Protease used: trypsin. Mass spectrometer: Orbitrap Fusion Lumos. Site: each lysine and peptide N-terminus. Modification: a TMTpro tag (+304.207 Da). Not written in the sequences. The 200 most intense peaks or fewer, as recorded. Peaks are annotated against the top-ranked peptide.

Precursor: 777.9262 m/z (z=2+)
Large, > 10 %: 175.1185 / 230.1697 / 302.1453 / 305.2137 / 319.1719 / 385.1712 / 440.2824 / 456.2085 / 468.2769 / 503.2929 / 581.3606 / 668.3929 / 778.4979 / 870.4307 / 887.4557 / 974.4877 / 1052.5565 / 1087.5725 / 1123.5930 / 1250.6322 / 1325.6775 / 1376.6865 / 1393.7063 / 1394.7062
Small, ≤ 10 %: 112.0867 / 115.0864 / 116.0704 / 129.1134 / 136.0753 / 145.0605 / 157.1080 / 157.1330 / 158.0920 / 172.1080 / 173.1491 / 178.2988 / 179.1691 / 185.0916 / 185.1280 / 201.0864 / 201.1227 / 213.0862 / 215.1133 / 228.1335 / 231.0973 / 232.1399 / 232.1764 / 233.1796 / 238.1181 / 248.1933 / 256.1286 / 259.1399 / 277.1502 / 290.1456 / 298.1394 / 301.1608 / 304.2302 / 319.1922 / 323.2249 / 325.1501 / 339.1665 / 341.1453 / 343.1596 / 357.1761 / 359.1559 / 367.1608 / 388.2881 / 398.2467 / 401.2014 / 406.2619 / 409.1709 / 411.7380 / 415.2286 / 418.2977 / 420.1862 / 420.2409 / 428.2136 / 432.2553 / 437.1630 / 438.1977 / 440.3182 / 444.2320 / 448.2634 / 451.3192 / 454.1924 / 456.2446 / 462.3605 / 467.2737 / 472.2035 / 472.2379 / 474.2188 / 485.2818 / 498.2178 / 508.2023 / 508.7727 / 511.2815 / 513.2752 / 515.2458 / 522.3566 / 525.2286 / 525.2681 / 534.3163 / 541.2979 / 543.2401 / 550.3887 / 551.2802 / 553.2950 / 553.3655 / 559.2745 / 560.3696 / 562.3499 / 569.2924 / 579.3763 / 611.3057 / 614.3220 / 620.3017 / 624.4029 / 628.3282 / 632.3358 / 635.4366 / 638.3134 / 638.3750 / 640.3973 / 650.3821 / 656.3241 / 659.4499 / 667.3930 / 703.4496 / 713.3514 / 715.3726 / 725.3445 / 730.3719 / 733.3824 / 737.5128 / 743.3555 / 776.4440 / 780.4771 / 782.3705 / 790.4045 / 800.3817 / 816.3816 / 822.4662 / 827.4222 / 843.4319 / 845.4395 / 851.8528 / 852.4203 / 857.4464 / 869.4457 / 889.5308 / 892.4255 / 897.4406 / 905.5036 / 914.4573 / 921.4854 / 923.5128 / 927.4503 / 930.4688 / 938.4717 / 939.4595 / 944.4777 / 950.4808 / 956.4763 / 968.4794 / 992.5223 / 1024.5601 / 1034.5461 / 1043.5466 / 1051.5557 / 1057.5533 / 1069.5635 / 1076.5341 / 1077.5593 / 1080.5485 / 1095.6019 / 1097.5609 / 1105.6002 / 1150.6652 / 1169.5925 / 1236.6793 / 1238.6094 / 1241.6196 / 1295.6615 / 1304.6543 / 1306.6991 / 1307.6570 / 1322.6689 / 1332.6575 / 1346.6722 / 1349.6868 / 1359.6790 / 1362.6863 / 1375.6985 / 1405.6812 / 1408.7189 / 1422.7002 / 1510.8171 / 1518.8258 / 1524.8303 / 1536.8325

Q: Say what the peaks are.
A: y(1)+ (175.1185), y(2)+ (232.1399), y(3)+ (319.1719), y(4)+ (432.2553), y(5)+ (503.2929), y(6)+ (632.3358), y(7)+ (733.3824), y(8)+ (790.4045), y(9)+ (887.4557), y(9)++ (444.2320), y(10)+ (974.4877), y(11)+ (1087.5725), b(1)+ (468.2769), b(2)+ (581.3606), b(3)+ (668.3929), b(5)+ (822.4662), b(6)+ (923.5128), b(7)+ (1052.5565), b(8)+ (1123.5930), b(9)+ (1236.6793), y(1)-H2O+ (157.1080), y(1)-NH3+ (158.0920), y(2)-NH3+ (215.1133), y(3)-H2O+ (301.1608), y(3)-NH3+ (302.1453), y(4)-NH3+ (415.2286), y(5)-H2O+ (485.2818), y(6)-H2O+ (614.3220), y(7)-H2O+ (715.3726), y(9)-H2O+ (869.4457), y(9)-NH3+ (870.4307), y(10)-H2O+ (956.4763), y(11)-H2O+ (1069.5635), b(3)-H2O+ (650.3821), b(6)-H2O+ (905.5036), b(7)-H2O+ (1034.5461), a(1)+ (440.2824), a(2)+ (553.3655), a(3)+ (640.3973), a(7)+ (1024.5601), a(8)+ (1095.6019), int(SG) (145.0605), int(AI-CO) (157.1330), int(SP) (185.0916), int(AI) (185.1280), int(EA) (201.0864), int(IS) (201.1227), int(TE-H2O) (213.0862), int(TE) (231.0973), int(PGT-H2O) (238.1181), int(PGT) (256.1286), int(SPGT) (343.1596), int(GTEA) (359.1559), int(PGTE) (385.1712), int(EAIS) (401.2014), int(PGTEA) (456.2085), int(PGTEAI) (569.2924), imm(R-NH3) (112.0867), imm(R) (129.1134), imm(Y) (136.0753), whole tag (305.2137)

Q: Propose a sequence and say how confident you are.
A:
  YISPGTEAISGR	99%

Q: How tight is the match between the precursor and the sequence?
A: From the calculated m/z, 777.9260, an error of +0.3 ppm follows.

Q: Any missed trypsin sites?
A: None were missed.